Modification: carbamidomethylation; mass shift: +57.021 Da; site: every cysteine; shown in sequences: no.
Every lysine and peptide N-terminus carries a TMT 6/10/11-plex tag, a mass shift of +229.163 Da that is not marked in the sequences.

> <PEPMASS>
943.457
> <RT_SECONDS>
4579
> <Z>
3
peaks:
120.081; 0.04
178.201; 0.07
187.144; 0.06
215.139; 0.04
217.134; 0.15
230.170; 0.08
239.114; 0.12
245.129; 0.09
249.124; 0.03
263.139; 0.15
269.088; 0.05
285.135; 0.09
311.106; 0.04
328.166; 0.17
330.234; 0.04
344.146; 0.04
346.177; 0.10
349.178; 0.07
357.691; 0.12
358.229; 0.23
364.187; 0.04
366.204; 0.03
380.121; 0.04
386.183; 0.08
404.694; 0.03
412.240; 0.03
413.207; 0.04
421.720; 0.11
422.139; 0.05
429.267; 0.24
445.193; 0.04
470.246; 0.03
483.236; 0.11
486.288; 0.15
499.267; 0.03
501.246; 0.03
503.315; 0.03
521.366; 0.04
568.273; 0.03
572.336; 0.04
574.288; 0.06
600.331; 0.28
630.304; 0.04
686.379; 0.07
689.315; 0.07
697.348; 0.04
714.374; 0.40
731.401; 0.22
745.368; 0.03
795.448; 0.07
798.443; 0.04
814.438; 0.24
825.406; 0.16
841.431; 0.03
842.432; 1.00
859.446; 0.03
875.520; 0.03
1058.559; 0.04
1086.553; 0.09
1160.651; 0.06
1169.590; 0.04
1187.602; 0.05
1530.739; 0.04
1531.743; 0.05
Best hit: QAGNNQPFTLDDVQYM[Oxidation]IFHTPF
How sure: very high, 99%
PTMs: oxidation on M16
Monoisotopic mass: 2827.3479 Da
Backbone bonds with an ion: 12 of 21
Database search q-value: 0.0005
Protein: Hydroxymethylglutaryl-CoA synthase, mitochondrial (Hmgcs2, P54869)
Organism: Mus musculus
Neutral mass: 2827.349 Da
Peak assignments: immonium F = 120.081 | internal TL-CO = 187.144 | internal TL = 215.139 | intact tag = 230.170 | internal HT = 239.114 | y2-H2O = 245.129 | internal FT = 249.124 | y2 = 263.139 | internal FH = 285.135 | internal YM[Oxidation] = 311.106 | a1 = 330.234 | internal LDD = 344.146 | y3-H2O = 346.177 | b1 = 358.229 | y3 = 364.187 | internal FHT = 386.183 | b2-NH3 = 412.240 | b2 = 429.267 | internal TLDD = 445.193 | y4-H2O = 483.236 | b3 = 486.288 | internal IFHT = 499.267 | y4 = 501.246 | a4 = 572.336 | internal PFTLD = 574.288 | b4 = 600.331 | y5-H2O = 630.304 | a5 = 686.379 | internal PFTLDD = 689.315 | b5-NH3 = 697.348 | b5 = 714.374 | a6 = 814.438 | b6-NH3 = 825.406 | b6 = 842.432 | a8 = 1058.559 | b8 = 1086.553 | b9-H2O = 1169.590 | b9 = 1187.602 | b12 = 1530.739 | b12 isotope = 1531.743

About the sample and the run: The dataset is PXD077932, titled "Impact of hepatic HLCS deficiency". The material is from Mus musculus. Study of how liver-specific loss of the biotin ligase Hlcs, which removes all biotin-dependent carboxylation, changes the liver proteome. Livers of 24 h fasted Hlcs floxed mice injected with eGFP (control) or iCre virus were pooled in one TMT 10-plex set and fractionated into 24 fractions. Sample details: run type: fraction series; material: liver; genotype: Hlcs floxed; time: 24 h fasted; tmt mix: eGFP-injected control and iCre-injected Hlcs liver knockout; fraction: 5. The proteins were cleaved with trypsin. MS/MS on Orbitrap Fusion Lumos, fragmentation by HCD.